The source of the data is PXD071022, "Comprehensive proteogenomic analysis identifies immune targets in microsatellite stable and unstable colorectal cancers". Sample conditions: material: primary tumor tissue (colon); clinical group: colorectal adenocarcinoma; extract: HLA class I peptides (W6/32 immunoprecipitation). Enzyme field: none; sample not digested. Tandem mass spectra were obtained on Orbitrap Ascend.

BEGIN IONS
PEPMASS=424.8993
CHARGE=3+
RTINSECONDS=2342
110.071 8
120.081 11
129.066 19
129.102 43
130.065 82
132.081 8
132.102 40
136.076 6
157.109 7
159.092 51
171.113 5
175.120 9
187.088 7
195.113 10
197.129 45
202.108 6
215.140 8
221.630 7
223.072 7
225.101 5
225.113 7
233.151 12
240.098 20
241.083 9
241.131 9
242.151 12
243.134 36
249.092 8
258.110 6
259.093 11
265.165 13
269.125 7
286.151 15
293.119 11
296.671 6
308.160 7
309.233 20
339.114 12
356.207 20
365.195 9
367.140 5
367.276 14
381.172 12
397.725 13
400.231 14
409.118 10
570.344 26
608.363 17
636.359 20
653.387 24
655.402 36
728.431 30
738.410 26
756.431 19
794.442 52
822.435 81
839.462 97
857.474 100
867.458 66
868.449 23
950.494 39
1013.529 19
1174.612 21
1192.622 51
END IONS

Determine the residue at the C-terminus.
L/I (leucine or isoleucine).

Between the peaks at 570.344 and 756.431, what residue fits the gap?
The observed gap, 186.087, agrees with the residue mass of tryptophan (W), 186.079.

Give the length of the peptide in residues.
Residues: 9.

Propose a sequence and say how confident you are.
RERKWEQQL
Confidence: 0.99
Not ruled out: nothing close

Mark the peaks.
ion	m/z
y1+	132.102
imm. W	159.092
b3++	221.630
y2-H2O+	242.151
y2-NH3+	243.134
b2-NH3+	269.125
b2+	286.151
b4+	570.344
a5+	728.431
b5-H2O+	738.410
b5+	756.431
b6-H2O+	867.458
b6-NH3+	868.449
b7+	1013.529

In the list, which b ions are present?
b2, b3, b4, b5 and b7.

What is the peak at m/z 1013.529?
At m/z 1013.529: b7+, corresponding to the first 7 residues (RERKWEQ), charge 1+.

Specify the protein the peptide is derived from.
LIM domain only protein 7 (LMO7, Q8WWI1), residues 1346 to 1354.